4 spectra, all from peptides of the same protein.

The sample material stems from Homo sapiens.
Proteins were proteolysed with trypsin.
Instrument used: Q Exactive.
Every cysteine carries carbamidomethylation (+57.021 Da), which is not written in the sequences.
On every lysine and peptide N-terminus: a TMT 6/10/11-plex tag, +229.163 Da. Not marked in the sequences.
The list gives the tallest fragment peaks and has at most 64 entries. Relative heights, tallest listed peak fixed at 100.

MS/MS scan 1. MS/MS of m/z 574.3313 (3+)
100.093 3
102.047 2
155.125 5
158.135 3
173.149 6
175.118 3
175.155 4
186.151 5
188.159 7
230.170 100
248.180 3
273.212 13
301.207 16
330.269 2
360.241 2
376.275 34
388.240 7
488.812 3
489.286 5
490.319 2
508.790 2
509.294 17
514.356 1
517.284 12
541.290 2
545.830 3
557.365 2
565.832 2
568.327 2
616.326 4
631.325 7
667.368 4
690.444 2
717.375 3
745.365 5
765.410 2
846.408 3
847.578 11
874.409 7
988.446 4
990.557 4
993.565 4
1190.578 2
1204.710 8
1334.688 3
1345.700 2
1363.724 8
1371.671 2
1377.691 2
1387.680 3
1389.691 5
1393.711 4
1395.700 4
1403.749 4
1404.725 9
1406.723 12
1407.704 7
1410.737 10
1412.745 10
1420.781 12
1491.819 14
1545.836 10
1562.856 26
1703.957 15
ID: ASENNENKK - 99%
Marked peaks: {"230.170": "tag ion", "273.212": "a1", "301.207": "b1", "360.241": "a2", "376.275": "y1", "388.240": "b2", "488.812": "y4++", "489.286": "a3", "517.284": "b3", "545.830": "y5++", "568.327": "precursor-H2O+++", "631.325": "b4", "667.368": "y7++", "717.375": "a5", "745.365": "b5", "847.578": "y3", "874.409": "b6", "988.446": "b7", "1204.710": "y6", "1345.700": "b8", "1403.749": "y8-NH3", "1420.781": "y8"}

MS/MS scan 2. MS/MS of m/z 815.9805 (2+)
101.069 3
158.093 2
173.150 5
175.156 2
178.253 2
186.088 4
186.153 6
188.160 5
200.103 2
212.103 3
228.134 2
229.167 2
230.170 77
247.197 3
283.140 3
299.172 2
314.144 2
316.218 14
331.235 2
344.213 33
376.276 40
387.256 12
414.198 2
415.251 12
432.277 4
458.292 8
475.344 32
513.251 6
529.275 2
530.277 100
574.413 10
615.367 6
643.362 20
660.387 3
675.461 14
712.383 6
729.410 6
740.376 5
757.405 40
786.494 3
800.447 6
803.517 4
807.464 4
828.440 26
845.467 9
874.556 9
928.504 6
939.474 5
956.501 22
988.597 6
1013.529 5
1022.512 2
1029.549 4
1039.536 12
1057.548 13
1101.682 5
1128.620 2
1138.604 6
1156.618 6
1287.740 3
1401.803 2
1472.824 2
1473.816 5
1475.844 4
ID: NADLNAQTVVK - 99%
Marked peaks: {"101.069": "imm(Q)", "158.093": "internal NA-CO", "186.088": "internal NA", "200.103": "internal AQ", "228.134": "internal LN", "230.170": "tag ion", "299.172": "internal LNA", "314.144": "internal NAQ", "316.218": "a1", "344.213": "b1", "376.276": "y1", "387.256": "a2", "414.198": "internal ADLN", "415.251": "b2", "475.344": "y2", "513.251": "b3-NH3", "530.277": "b3", "574.413": "y3", "615.367": "a4", "643.362": "b4", "675.461": "y4", "729.410": "a5", "740.376": "b5-NH3", "757.405": "b5", "786.494": "y5-NH3", "800.447": "a6", "803.517": "y5", "807.464": "precursor-NH3++", "828.440": "b6", "874.556": "y6", "928.504": "a7", "939.474": "b7-NH3", "956.501": "b7", "988.597": "y7", "1029.549": "a8", "1039.536": "b8-H2O", "1057.548": "b8", "1101.682": "y8", "1128.620": "a9", "1138.604": "b9-H2O", "1156.618": "b9", "1287.740": "y10"}

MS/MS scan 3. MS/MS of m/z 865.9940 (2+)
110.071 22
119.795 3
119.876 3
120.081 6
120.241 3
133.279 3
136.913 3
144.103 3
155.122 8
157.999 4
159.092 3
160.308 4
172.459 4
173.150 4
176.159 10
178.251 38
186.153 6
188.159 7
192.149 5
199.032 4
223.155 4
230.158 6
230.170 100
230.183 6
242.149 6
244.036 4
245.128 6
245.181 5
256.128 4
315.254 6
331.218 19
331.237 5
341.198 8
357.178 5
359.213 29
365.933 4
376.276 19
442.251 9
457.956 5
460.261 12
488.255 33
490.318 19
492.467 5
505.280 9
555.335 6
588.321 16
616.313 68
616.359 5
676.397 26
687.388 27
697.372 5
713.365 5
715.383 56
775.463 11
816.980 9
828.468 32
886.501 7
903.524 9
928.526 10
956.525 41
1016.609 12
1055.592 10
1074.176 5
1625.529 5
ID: EEQVIQVWNK - 99%
Marked peaks: {"159.092": "imm(W)", "230.170": "tag ion", "242.149": "internal IQ", "331.218": "a1", "357.178": "internal EQV", "359.213": "b1", "376.276": "y1", "460.261": "a2", "488.255": "b2", "490.318": "y2", "588.321": "a3", "616.313": "b3", "676.397": "y3", "687.388": "a4", "697.372": "b4-H2O", "715.383": "b4", "775.463": "y4", "828.468": "b5", "886.501": "y5-NH3", "903.524": "y5", "928.526": "a6", "956.525": "b6", "1016.609": "y6", "1055.592": "b7"}

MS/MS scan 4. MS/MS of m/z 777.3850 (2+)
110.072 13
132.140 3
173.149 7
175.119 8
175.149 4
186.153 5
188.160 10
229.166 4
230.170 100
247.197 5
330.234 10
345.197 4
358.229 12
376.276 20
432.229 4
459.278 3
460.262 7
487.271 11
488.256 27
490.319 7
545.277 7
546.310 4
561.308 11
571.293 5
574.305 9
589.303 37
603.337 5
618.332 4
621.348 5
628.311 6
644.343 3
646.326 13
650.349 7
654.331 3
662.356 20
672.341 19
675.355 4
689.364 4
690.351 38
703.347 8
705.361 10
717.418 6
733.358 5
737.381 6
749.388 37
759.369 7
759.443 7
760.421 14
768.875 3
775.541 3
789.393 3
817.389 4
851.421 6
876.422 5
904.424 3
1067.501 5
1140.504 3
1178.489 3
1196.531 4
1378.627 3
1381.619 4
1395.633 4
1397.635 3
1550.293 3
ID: QESENSCNK - 99%
Marked peaks: {"230.170": "tag ion", "330.234": "a1", "358.229": "b1", "376.276": "y1", "459.278": "a2", "487.271": "b2", "490.319": "y2", "546.310": "a3", "574.305": "b3", "650.349": "y3", "675.355": "a4", "703.347": "b4", "737.381": "y4", "768.875": "precursor-NH3++", "789.393": "a5", "817.389": "b5", "851.421": "y5", "876.422": "a6", "904.424": "b6", "1067.501": "y7", "1178.489": "b8", "1196.531": "y8"}

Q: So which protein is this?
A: Protein PRRC2C (PRRC2C, Q9Y520).